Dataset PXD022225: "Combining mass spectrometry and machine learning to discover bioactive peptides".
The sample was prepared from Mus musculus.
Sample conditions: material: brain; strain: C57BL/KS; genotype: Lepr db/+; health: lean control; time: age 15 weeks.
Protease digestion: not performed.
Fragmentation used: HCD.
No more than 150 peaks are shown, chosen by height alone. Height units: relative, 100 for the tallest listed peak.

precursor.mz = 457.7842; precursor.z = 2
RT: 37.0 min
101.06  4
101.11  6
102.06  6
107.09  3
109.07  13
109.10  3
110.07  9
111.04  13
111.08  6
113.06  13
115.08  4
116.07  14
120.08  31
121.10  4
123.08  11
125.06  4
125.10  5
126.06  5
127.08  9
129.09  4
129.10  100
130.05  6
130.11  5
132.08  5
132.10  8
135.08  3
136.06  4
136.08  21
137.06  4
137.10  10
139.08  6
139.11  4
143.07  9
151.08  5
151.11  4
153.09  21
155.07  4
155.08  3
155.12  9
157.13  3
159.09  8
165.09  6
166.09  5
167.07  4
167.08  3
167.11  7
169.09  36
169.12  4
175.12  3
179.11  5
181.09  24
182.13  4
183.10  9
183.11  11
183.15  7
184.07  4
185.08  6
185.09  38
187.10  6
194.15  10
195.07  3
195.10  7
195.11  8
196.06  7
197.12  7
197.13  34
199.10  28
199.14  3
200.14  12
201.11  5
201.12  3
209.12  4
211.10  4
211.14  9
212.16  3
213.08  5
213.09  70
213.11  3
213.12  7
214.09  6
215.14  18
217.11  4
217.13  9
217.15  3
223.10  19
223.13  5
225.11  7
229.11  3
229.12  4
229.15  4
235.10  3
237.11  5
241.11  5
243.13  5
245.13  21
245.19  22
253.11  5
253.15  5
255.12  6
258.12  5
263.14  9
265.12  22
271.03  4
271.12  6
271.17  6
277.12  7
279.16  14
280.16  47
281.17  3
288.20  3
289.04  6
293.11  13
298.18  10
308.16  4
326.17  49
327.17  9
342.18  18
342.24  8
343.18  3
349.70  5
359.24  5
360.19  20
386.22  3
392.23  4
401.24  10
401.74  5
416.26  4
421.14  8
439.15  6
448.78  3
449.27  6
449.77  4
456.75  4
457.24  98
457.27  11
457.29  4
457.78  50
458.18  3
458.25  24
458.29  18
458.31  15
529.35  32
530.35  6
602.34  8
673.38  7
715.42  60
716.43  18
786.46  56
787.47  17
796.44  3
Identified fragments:
m/z 132.10: y1
m/z 288.20: y2
m/z 359.24: y3
m/z 529.35: y5
m/z 715.42: y6
m/z 786.46: y7
m/z 200.14: b2
m/z 386.22: b3
m/z 392.23: b7 2+
m/z 349.70: y6-NH3 2+
m/z 182.13: b2-H2O
m/z 183.11: b2-NH3
m/z 101.11: a1
m/z 448.78: precursor-H2O 2+
m/z 449.27: precursor-NH3 2+
m/z 457.78: precursor 2+
m/z 159.09: immonium W
m/z 449.77: precursor-NH3 2+ 13C
m/z 458.29: precursor 2+ 13C
m/z 530.35: y5 13C
m/z 716.43: y6 13C
m/z 787.47: y7 13C
Potential peptides:
* KAWAVARL	0.99
Elemental formula: C43H71N13O9
Theoretical neutral mass: 913.5498 Da
Matched intensity: 19%
Cleavages seen: 6 of 7
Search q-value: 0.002
Observed mass: 913.554 Da
Order not fixed by the main ion series: A4-V5